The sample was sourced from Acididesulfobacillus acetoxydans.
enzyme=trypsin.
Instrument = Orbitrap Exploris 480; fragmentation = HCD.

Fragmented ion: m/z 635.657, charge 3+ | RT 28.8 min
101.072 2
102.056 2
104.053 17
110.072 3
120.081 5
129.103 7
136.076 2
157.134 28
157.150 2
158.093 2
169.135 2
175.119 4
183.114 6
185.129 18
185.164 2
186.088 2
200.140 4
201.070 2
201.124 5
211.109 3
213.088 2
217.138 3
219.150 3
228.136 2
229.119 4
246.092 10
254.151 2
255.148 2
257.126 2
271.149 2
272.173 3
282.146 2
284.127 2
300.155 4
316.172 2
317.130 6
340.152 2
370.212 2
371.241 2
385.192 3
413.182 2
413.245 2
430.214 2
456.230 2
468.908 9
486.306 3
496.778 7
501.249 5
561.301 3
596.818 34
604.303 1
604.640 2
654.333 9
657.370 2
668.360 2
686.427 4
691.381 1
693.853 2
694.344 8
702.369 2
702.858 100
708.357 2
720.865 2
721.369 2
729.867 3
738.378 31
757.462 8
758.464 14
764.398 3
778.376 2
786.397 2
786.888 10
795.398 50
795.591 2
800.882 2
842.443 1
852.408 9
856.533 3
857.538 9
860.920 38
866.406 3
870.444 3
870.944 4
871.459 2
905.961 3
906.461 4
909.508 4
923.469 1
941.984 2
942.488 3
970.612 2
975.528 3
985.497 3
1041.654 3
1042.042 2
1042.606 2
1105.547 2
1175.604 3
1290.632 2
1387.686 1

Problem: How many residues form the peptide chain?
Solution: Its length is 17 residues.

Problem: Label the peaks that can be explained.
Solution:
- y1, 175.119
- y2, 272.173
- y3, 371.241
- y8²⁺, 496.778
- y9²⁺, 561.301
- y10²⁺, 596.818
- y11²⁺, 654.333
- y12²⁺, 702.858
- y13²⁺, 738.378
- y14²⁺, 795.398
- y15²⁺, 860.920
- b2, 185.129
- b3, 316.172
- b4, 430.214
- b5, 501.249
- y1-NH3, 158.093
- y2-NH3, 255.148
- y8-NH3, 975.528
- y10-NH3, 1175.604
- y11-NH3, 1290.632
- y12-NH3, 1387.686
- y12-H2O²⁺, 693.853
- y12-NH3²⁺, 694.344
- y13-NH3²⁺, 729.867
- y14-H2O²⁺, 786.397
- y14-NH3²⁺, 786.888
- y15-NH3²⁺, 852.408
- a2, 157.134
- NA internal, 186.088
- PD internal, 213.088
- MN internal, 246.092
- APD internal, 284.127
- MNA internal, 317.130
- imm. E, 102.056
- imm. M, 104.053
- imm. F, 120.081

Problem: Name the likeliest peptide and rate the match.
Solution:
1) ALMNAPDAENGFFRVPR (confidence 0.99)
Another precursor seems to contribute: EVALVASIPITR (2+, m/z 634.89): b2 229.119, b3 300.155, b4 413.245, y4 486.306, y6 686.427, y7 757.462, y8 856.533